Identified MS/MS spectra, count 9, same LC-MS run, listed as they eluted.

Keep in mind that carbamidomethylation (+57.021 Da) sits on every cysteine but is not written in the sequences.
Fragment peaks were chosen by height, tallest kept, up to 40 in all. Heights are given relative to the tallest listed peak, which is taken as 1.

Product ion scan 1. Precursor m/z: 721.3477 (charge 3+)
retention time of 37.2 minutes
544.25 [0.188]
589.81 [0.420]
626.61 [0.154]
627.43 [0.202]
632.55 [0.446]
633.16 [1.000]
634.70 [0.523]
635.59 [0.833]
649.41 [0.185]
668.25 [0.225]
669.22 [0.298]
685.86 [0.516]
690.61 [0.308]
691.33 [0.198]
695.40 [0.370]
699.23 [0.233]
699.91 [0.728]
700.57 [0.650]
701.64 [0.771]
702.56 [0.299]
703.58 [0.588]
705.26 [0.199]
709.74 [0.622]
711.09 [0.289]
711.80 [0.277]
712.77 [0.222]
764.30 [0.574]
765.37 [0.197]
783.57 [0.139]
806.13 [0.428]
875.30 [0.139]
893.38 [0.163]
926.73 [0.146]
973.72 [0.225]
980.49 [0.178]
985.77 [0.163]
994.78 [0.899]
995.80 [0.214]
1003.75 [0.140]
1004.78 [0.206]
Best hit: HEERPDEHGFIAREFHR
Chance of being right: 0.90
Calculated mass: 2161.0202 Da
Matched intensity: 36%
Measured neutral mass: 2161.021 Da
Assignments: b9(2+) 544.25, y14(3+) 589.81, y10(2+) 635.59, b5 649.41, y11(2+) 699.91, b12(2+) 709.74, b6 764.30, b6 iso1 765.37, y13(2+) 806.13, b7 893.38, b16(2+) 994.78

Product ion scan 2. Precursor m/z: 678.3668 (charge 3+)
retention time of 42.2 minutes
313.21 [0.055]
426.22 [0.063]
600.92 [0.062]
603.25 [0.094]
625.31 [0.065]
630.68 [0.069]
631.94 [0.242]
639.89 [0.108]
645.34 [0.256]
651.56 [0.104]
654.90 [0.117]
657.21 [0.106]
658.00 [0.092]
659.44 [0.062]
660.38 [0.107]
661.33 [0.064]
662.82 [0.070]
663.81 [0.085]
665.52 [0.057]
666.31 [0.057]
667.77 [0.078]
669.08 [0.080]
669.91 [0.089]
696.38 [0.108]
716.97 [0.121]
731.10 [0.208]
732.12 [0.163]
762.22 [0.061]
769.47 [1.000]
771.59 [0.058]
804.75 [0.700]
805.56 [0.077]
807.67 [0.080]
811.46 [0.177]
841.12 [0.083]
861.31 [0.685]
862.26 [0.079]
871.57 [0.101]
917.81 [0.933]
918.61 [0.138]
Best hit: AKIIFVVGGPGSGKGTQCEK
Chance of being right: 0.90
Calculated mass: 2032.0775 Da
Matched intensity: 48%
Measured neutral mass: 2032.079 Da
Assignments: b3 313.21, b4 426.22, y12(2+) 603.25, y13(2+) 631.94, y19(3+) 654.90, y15(2+) 731.10, b7 771.59, y16(2+) 804.75, b8-NH3 811.46, y17(2+) 861.31, y18(2+) 917.81

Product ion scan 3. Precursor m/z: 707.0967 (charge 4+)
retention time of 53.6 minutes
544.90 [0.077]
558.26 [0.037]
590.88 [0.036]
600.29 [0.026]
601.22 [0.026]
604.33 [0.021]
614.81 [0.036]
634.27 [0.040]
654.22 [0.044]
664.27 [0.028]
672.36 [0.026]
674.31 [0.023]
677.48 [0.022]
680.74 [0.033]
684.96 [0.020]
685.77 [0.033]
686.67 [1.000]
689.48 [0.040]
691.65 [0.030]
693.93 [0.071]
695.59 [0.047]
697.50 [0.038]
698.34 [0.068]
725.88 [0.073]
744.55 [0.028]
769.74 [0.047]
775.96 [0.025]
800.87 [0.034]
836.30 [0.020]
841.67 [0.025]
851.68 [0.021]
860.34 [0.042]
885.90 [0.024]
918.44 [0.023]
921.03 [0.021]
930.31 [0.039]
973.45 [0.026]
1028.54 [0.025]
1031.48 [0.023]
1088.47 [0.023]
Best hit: HTLIIEGATKADSAEYSAMTTGGQSSAK
Chance of being right: 0.90
Calculated mass: 2824.3549 Da
Matched intensity: 4%
Measured neutral mass: 2824.358 Da
Assignments: y7 634.27, y9 836.30, y21(2+) 1031.48

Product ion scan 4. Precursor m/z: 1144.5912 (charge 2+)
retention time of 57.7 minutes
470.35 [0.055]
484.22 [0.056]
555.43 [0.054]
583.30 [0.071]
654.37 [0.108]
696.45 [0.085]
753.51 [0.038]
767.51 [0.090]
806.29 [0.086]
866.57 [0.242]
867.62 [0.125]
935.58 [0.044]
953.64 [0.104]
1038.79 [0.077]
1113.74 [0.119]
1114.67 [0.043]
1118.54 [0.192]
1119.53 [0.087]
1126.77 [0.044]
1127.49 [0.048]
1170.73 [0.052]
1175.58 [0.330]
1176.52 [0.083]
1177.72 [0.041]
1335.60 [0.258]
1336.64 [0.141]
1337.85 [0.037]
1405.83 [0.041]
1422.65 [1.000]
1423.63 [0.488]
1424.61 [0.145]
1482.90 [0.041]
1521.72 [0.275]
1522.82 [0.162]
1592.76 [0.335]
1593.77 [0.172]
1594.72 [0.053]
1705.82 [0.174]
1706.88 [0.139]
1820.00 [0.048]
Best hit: LVKEIIAVSCGPSQCQETIR
Chance of being right: 0.99
Calculated mass: 2287.1664 Da
Matched intensity: 89%
Measured neutral mass: 2287.168 Da
Assignments: b4 470.35, a5 555.43, b5 583.30, b6 696.45, b7 767.51, y6 806.29, b8 866.57, b8 iso1 867.62, b9-H2O 935.58, b9 953.64, y18(2+) 1038.79, b10 1113.74, b10 iso1 1114.67, y9 1118.54, y9 iso1 1119.53, b11 1170.73, y10 1175.58, y10 iso1 1176.52, y11 1335.60, y11 iso1 1336.64, y12 1422.65, y12 iso1 1423.63, b14 1482.90, y13 1521.72, y13 iso1 1522.82, y14 1592.76, y14 iso1 1593.77, y15 1705.82, y15 iso1 1706.88

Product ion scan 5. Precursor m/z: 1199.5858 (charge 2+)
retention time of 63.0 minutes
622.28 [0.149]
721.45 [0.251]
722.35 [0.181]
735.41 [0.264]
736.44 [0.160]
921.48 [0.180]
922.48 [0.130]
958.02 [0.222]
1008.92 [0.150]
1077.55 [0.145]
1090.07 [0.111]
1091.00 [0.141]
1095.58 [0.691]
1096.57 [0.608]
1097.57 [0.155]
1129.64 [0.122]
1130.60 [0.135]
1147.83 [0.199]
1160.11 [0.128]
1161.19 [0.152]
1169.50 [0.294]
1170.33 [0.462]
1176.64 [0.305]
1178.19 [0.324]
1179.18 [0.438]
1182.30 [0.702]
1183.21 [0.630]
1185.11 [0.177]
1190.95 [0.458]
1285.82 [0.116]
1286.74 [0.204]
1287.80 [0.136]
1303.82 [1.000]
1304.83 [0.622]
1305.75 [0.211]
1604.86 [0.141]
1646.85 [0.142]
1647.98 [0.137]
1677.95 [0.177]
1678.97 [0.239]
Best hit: YGYTHLSTGDLLRAEVSSGSER
Chance of being right: 0.90
Calculated mass: 2397.1561 Da
Matched intensity: 50%
Measured neutral mass: 2397.157 Da
Assignments: y6 or b5 622.28, y7 721.45, b6 735.41, b6 iso1 736.44, y9 921.48, y9 iso1 922.48, b10-H2O or y10 1077.55, b10 1095.58, b10 iso1 1096.57, p-H2O(2+) 1190.95, y12-H2O 1285.82, y12-NH3 1286.74, y12-NH3 iso1 1287.80, y12 1303.82, y12 iso1 1304.83, y16-NH3 1646.85, y16-NH3 iso1 1647.98, b15 1677.95

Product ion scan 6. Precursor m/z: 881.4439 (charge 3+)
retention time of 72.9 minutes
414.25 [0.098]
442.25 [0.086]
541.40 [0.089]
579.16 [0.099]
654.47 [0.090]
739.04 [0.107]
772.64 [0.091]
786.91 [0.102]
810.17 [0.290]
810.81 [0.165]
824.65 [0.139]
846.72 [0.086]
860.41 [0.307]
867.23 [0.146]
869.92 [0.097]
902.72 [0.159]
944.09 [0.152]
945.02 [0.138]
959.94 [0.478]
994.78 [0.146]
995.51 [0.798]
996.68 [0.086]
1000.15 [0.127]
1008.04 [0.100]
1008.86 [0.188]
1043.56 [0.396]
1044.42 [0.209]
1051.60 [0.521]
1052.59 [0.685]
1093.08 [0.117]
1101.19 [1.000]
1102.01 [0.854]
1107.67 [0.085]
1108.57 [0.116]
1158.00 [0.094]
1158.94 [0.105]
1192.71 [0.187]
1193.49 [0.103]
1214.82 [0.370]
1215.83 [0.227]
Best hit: DVGGIVLANACGPCIGQWDRKDIK
Chance of being right: 0.90
Calculated mass: 2641.3105 Da
Matched intensity: 46%
Measured neutral mass: 2641.310 Da
Assignments: a5 414.25, b5 442.25, b6 541.40, b7 654.47, y13(2+) 786.91, y22(3+) 810.17, y14(2+) 867.23, y15(2+) 902.72, y16(2+) 959.94, y17(2+) 994.78, y18(2+) 1051.60, b11-H2O 1052.59, y19(2+) 1101.19, y20(2+) 1158.00, y22(2+) 1214.82

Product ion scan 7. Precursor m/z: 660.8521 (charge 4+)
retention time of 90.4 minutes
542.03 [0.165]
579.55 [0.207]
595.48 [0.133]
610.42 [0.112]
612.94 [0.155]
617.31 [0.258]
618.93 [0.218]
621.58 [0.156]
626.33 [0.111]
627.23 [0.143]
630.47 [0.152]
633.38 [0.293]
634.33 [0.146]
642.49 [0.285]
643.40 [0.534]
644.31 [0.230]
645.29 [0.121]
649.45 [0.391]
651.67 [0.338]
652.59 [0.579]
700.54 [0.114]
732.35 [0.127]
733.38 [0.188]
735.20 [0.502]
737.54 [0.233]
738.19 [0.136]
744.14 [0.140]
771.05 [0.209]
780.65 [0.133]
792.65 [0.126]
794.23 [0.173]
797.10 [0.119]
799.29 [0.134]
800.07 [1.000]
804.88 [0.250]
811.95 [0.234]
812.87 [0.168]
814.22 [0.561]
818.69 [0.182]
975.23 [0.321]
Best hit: MIIYRDLISHDELFSDIYKIR
Chance of being right: 0.90
Calculated mass: 2639.3781 Da
Matched intensity: 12%
Measured neutral mass: 2639.379 Da
Assignments: y4 or y14(3+) 579.55, y10(2+) 642.49, b12(2+) 744.14, y13(2+) 811.95, b16(2+) 975.23

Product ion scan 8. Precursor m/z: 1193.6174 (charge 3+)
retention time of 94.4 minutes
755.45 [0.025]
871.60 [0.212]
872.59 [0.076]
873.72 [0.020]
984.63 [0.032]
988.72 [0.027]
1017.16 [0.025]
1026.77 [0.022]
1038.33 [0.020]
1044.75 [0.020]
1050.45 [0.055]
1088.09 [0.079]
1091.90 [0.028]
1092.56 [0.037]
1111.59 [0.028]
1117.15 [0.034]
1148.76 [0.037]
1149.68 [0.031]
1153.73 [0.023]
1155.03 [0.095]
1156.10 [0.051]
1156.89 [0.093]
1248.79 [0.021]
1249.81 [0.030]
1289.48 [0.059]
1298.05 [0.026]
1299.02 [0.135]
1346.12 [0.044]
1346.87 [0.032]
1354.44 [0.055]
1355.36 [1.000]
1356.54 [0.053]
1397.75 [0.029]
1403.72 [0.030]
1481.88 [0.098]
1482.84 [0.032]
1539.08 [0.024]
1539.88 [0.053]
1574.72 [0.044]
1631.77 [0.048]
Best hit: WNTEDKVSHVSTGGGASLELLEGKVLPGVDALSNV
Chance of being right: 0.90
Calculated mass: 3577.8264 Da
Matched intensity: 17%
Measured neutral mass: 3577.830 Da
Assignments: y9 871.60, y9 iso1 872.59, y10 984.63, b34(3+) 1155.03, b24(2+) 1248.79, y14 1397.75, b30(2+) 1539.08

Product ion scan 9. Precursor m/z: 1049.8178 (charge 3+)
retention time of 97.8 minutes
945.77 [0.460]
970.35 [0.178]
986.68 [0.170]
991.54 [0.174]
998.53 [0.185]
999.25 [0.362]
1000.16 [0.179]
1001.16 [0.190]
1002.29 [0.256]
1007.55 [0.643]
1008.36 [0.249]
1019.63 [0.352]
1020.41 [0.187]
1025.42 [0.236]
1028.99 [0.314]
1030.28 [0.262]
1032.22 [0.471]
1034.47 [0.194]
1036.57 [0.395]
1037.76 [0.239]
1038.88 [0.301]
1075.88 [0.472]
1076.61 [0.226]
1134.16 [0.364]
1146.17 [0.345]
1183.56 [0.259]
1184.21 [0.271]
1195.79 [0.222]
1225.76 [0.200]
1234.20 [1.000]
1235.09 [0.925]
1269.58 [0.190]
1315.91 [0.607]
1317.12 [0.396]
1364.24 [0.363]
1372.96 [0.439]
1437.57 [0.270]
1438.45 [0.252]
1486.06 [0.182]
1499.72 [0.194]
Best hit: CNENYTTDFIFNLYSEEGKGIFDSRK
Chance of being right: 0.90
Calculated mass: 3146.4291 Da
Matched intensity: 36%
Measured neutral mass: 3146.432 Da
Assignments: y16(2+) 945.77, a8 970.35, b8 998.53, y17(2+) 1002.29, y9 1007.55, y9 iso1 1008.36, y18(2+) 1075.88, y21(2+) 1234.20, y22(2+) 1315.91, y23(2+) 1372.96, y24(2+) 1437.57

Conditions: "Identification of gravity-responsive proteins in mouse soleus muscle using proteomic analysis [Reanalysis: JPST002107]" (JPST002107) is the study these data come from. The origin of the sample is Mus musculus. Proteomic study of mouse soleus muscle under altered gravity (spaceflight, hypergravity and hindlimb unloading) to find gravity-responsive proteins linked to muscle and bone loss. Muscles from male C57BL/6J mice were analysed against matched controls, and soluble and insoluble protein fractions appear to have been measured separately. The sample: strain: C57BL/6J; material: soleus muscle; treatment: hypergravity. Proteolytic enzyme: trypsin. Instrument = LTQ Orbitrap Elite. Fragment m/z values are accurate only to about 0.5.